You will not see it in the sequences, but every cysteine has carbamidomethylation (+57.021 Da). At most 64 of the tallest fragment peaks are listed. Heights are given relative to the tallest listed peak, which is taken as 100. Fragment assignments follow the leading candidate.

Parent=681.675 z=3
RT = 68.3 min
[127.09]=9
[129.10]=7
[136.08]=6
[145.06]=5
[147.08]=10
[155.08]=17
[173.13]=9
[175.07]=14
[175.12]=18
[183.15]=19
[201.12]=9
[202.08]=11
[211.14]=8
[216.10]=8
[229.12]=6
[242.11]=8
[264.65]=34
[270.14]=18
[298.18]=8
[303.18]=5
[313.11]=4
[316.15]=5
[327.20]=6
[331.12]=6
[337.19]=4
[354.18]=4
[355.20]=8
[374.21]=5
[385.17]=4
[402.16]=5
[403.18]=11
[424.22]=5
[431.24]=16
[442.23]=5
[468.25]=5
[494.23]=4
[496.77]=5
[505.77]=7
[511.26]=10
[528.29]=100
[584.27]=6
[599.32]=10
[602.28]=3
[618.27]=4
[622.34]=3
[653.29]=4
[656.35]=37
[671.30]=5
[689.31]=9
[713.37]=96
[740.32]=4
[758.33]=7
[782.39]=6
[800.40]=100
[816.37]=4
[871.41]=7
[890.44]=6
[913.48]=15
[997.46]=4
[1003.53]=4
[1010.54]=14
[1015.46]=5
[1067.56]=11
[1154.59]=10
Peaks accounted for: {"175.12": "y1", "303.18": "y3", "374.21": "y4", "431.24": "y5", "528.29": "y6", "264.65": "y6++", "599.32": "y7", "656.35": "y8", "713.37": "y9", "800.40": "y10", "913.48": "y11", "1010.54": "y12", "505.77": "y12++", "1067.56": "y13", "1154.59": "y14", "175.07": "b2", "403.18": "b4", "618.27": "b6", "689.31": "b7", "511.26": "y6-NH3", "782.39": "y10-H2O", "496.77": "y12-H2O++", "270.14": "b3-H2O", "385.17": "b4-H2O", "671.30": "b7-H2O", "758.33": "b8-H2O", "871.41": "b9-H2O", "1015.46": "b11-H2O", "147.08": "a2", "127.09": "internal-GP-CO", "145.06": "internal-SG", "155.08": "internal-GP", "173.13": "internal-SI-CO", "183.15": "internal-PL-CO", "201.12": "internal-SI", "202.08": "internal-SGG", "211.14": "internal-PL", "216.10": "internal-SQ", "229.12": "internal-ID", "242.11": "internal-SGP", "298.18": "internal-PLS", "313.11": "internal-DSQ-H2O", "316.15": "internal-SID", "331.12": "internal-DSQ", "354.18": "internal-PGAGA", "355.20": "internal-LSGP", "402.16": "internal-DSQA"}
Best match: SSIDSQASLSGPLSGGAPGAGAR (confidence 99%)
Calculated mass: 2042.0029 Da
Bond coverage: 17 of 22
Observed mass: 2042.003 Da
Order taken from the database: I3-D4, S5-Q6, S8-L9, G21-A22

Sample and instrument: Organisms in this study: Homo sapiens and Mus musculus. Peptides were produced with trypsin as the protease. The mass spectrometer used for acquisition was Orbitrap Exploris 480.